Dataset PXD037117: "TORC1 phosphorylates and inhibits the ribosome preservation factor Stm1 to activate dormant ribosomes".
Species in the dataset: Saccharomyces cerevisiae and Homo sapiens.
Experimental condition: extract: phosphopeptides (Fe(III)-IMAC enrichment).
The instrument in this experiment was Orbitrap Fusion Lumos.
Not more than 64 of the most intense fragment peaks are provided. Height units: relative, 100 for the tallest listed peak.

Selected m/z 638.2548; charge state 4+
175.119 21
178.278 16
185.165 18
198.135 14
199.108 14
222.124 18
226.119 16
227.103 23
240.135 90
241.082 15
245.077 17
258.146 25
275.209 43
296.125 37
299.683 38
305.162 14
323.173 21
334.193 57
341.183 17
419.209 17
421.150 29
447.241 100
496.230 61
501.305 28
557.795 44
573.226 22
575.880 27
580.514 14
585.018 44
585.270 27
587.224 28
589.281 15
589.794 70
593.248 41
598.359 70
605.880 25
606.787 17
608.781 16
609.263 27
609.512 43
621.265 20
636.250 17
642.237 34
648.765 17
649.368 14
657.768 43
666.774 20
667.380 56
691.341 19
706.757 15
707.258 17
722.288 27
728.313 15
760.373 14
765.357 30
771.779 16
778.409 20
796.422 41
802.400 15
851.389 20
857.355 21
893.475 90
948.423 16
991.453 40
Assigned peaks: nothing assigned
Potential peptides: none found